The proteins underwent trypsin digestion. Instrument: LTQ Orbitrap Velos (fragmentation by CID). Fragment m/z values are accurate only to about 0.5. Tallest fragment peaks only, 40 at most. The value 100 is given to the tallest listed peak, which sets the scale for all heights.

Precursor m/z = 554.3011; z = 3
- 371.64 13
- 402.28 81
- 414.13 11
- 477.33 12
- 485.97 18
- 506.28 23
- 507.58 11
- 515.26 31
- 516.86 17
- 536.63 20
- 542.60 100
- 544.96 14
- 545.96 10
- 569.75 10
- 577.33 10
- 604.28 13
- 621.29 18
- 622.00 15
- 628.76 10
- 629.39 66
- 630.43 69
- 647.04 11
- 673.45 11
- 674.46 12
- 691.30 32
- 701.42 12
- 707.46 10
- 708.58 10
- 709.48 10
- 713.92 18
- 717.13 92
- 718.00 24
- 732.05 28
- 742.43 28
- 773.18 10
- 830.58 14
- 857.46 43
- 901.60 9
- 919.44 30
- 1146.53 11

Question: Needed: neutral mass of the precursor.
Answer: Using (m/z − 1.00728) × 3, the mass is 1659.881 Da.

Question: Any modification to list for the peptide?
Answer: Negative.

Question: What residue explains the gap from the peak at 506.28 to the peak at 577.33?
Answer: Gap 71.05: alanine (A), residue mass 71.04.

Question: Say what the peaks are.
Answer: 402.28 -> y4 | 515.26 -> y5 +L | 629.39 -> y6 +N | 742.43 -> y7 +L | 857.46 -> y8 +D | 485.97 -> y9++ +L | 542.60 -> y10++ +N | 713.92 -> y14++ | 506.28 -> b5 | 577.33 -> b6 +A | 691.30 -> b7 +N | 919.44 -> b9 +LD | 516.86 -> b10++ +L | 1146.53 -> b11 +N | 630.43 -> b12++ +L | 621.29 -> b12-H2O++

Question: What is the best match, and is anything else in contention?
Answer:
* YATAVANLDLNLPSAK | 0.99

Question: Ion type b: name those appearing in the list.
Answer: b5, b6, b7, b9, b10, b11 and b12.